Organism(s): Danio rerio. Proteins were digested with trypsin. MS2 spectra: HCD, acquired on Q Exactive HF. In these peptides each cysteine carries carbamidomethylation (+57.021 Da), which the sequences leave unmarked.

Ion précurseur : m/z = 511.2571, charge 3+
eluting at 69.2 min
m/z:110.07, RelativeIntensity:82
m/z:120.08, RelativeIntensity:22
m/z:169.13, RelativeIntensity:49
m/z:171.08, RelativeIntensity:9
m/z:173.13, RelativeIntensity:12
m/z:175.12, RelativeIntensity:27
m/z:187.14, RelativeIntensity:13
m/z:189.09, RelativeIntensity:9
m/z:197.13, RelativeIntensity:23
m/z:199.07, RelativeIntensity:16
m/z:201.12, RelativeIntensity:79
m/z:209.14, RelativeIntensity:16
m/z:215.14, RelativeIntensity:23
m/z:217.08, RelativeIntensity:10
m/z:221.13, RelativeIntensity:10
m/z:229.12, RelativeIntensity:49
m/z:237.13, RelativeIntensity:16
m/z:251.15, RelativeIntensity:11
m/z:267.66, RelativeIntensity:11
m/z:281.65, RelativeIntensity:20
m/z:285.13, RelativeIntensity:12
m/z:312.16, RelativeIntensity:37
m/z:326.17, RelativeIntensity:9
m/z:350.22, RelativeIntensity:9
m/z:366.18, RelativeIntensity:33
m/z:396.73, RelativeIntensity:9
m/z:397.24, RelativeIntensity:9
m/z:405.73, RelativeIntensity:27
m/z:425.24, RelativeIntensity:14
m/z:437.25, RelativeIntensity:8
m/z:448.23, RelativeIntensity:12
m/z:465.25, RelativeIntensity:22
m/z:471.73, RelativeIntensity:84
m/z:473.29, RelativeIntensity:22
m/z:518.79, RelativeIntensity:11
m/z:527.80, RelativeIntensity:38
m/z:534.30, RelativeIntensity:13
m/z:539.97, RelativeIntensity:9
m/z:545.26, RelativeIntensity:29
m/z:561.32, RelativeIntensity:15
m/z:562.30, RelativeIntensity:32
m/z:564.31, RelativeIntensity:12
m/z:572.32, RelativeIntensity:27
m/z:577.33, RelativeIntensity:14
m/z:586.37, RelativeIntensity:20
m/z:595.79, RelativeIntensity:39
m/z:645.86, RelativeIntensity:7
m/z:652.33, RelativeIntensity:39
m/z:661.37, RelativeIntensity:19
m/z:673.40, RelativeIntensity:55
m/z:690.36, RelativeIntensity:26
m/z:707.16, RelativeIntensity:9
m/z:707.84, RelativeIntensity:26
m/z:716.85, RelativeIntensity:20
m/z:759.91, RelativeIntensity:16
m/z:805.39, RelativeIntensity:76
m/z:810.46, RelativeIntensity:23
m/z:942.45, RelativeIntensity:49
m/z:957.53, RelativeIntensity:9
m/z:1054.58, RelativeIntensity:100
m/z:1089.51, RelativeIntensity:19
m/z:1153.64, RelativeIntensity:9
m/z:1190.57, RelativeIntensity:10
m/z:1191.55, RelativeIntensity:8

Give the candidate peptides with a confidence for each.
VEITFHDEICLR
ID confidence: firm, 99%
Alternative assignments: none close

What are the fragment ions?
| m/z | ion |
|---|---|
| 110.07 | imm. H |
| 120.08 | imm. F |
| 175.12 | y1 |
| 187.14 | internal-IT-CO |
| 197.13 | internal-IT-H2O |
| 201.12 | a2 |
| 215.14 | internal-IT |
| 229.12 | b2 |
| 285.13 | internal-FH |
| 425.24 | b4-H2O |
| 448.23 | y3 |
| 471.73 | y7²⁺ |
| 545.26 | y8²⁺ |
| 561.32 | y4 |
| 595.79 | y9²⁺ |
| 652.33 | y10²⁺ |
| 690.36 | y5 |
| 707.84 | y11-H2O²⁺ |
| 716.85 | y11²⁺ |
| 805.39 | y6 |
| 942.45 | y7 |
| 1089.51 | y8 |
| 1190.57 | y9 |
Another precursor seems to contribute: ESLPVDLHVPFHSLQAVR, charge 4, m/z 511.78; its peaks: b2 217.08, y4 473.29, y5 586.37, y6 673.40, y7 810.46, y8 957.53, y9 1054.58, y10 1153.64